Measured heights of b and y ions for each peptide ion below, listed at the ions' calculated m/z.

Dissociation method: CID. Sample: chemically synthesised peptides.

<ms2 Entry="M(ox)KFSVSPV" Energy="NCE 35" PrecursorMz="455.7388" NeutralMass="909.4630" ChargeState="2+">
<mz>215.139 276.138 302.171 348.673 382.221 397.199 401.239 423.206 488.271 510.238 609.307 635.340 696.339</mz>
<RelativeIntensity>869 60 400 10 10 330 20 160 10 20 400 60 999</RelativeIntensity>
<label>"y_2" "b_2" "y_3" "b_6++" "y_7++" "b_7++" "y_4" "b_3" "y_5" "b_4" "b_5" "y_6" "b_6"</label>
</ms2>

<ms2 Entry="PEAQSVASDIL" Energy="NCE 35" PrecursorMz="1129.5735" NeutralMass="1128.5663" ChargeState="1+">
<mz>426.198 513.230 612.299 683.336 704.383 770.368 832.441 885.395 903.478 998.479</mz>
<RelativeIntensity>260 60 130 140 20 60 40 819 40 999</RelativeIntensity>
<label>"b_4" "b_5" "b_6" "b_7" "y_7" "b_8" "y_8" "b_9" "y_9" "b_10"</label>
</ms2>

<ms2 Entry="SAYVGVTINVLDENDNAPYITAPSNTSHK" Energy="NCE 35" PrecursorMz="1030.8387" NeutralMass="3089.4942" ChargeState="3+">
<mz>322.140 421.208 472.251 478.230 528.278 577.298 658.336 673.326 678.346 693.854 750.876 770.379 791.430 808.389 841.416 865.411 905.473 929.932 942.464 987.445 1004.541 1043.987 1055.548 1093.522 1117.625 1150.543 1207.085 1232.652 1257.609 1307.143 1315.664 1335.654 1361.695 1385.188 1386.701 1466.720 1472.702 1704.807 1775.845 1858.857</mz>
<RelativeIntensity>50 70 50 40 30 100 290 10 30 30 40 240 50 20 150 120 60 10 250 250 90 80 50 120 80 470 140 50 609 160 30 999 30 300 30 40 30 30 60 10</RelativeIntensity>
<label>"b_3" "b_4" "y_4" "b_5" "y_10++" "b_6" "y_12++" "y_6" "b_7" "y_13++" "y_14++" "y_7" "b_8" "y_15++" "y_8" "y_16++" "b_9" "y_17++" "y_9" "y_18++" "b_10" "y_19++" "y_10" "y_20++" "b_11" "y_21++" "y_22++" "b_12" "y_23++" "y_24++" "y_12" "y_25++" "b_13" "y_26++" "y_13" "y_27++" "b_28++" "b_16" "b_17" "y_17"</label>
</ms2>

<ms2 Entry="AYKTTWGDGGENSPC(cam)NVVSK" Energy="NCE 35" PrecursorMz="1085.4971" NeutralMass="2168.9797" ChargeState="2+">
<mz>333.213 363.203 432.282 464.250 546.325 565.298 567.266 583.759 595.777 624.288 640.781 681.801 684.297 706.355 710.312 732.823 751.377 803.408 808.399 812.838 853.876 890.440 904.399 919.394 923.426 968.928 980.447 1004.483 1012.444 1037.469 1049.979 1133.526 1166.511 1190.547 1247.568 1280.554 1362.595 1367.586 1419.617 1605.696 1624.670 1706.744 1738.713 1807.792 1837.781 1936.849</mz>
<RelativeIntensity>40 10 50 50 40 110 20 30 30 30 20 30 20 60 30 50 300 410 80 30 50 260 40 100 549 300 70 320 120 80 40 70 80 50 999 130 140 220 789 330 60 160 50 160 100 70</RelativeIntensity>
<label>"y_3" "b_3" "y_4" "b_4" "y_5" "b_5" "y_10++" "b_11++" "y_11++" "y_12++" "b_12++" "y_13++" "b_13++" "y_6" "y_14++" "b_14++" "b_6" "y_7" "b_7" "b_15++" "y_16++" "y_8" "y_17++" "b_17++" "b_8" "b_18++" "b_9" "y_9" "b_19++" "b_10" "y_19++" "y_10" "b_11" "y_11" "y_12" "b_12" "y_13" "b_13" "y_14" "y_15" "b_15" "y_16" "b_16" "y_17" "b_17" "b_18"</label>
</ms2>

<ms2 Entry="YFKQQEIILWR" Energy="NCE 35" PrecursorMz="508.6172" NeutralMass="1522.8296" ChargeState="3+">
<mz>175.119 237.645 284.150 294.187 311.139 348.179 350.729 361.198 412.701 415.250 439.234 469.243 474.282 479.279 525.785 543.309 567.293 582.327 587.366 607.356 680.890 695.351 700.450 824.394 829.493 937.478 1050.562</mz>
<RelativeIntensity>20 40 50 120 160 40 60 380 350 10 50 649 809 10 260 10 40 130 999 539 250 30 270 220 40 150 20</RelativeIntensity>
<label>"y_1" "y_3++" "b_4++" "y_4++" "b_2" "b_5++" "y_5++" "y_2" "b_6++" "y_6++" "b_3" "b_7++" "y_3" "y_7++" "b_8++" "y_8++" "b_4" "b_9++" "y_4" "y_9++" "y_10++" "b_5" "y_5" "b_6" "y_6" "b_7" "b_8"</label>
</ms2>